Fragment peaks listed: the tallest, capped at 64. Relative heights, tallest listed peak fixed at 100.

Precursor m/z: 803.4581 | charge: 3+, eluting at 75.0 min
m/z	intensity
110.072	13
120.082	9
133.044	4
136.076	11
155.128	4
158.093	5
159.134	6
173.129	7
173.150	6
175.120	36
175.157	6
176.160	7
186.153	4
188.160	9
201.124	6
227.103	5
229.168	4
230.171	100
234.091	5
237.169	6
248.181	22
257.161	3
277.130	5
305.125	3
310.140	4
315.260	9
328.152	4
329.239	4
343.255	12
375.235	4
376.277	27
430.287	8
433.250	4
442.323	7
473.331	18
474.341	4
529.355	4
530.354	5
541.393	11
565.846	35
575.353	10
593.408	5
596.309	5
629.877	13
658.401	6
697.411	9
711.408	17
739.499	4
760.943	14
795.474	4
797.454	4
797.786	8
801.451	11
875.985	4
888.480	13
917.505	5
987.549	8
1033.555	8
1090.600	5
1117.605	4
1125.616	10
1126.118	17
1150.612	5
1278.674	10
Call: [TMT6plex]-LSVEK[TMT6plex]DQYVSPETVTVR
Match confidence: high
Precursor mass error: +6.7 ppm; Share of listed intensity explained: 60%; Backbone bonds with an ion: 12 of 16; Taxon: Bos taurus; Measured neutral mass: 2407.352 Da
Matched peaks:
230.17	whole tag
175.12	y1
565.85	b6²⁺
711.41	b8²⁺
760.94	b9²⁺
629.88	b7²⁺
888.48	y8
343.26	b1
136.08	Y immonium
801.45	y7
575.35	y5
1278.67	y11
315.26	a1
987.55	y9
430.29	b2
797.79	p-NH3³⁺
1033.56	y16²⁺
173.13	int(TV-CO)
658.40	b4
201.12	int(TV)
158.09	y1-NH3
227.10	int(PE)
1150.61	y10
917.51	b12²⁺
310.14	int(PET-H2O)
797.45	p-H2O³⁺
529.36	b3
328.15	int(PET)
375.24	y3
875.99	y13²⁺
257.16	y2-NH3

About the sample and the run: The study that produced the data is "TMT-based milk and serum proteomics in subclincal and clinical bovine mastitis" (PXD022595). Material from Bos taurus was analysed. BCA protein assay; 35 µg protein reduced (DTT), alkylated (IAA), acetone-precipitated, trypsin-digested; TMT sixplex labelling with pooled internal standard; DDA LC-MS/MS on Q Exactive. Recorded for this sample: material: serum. Enzyme used for proteolysis: trypsin. Instrument of acquisition: Q Exactive.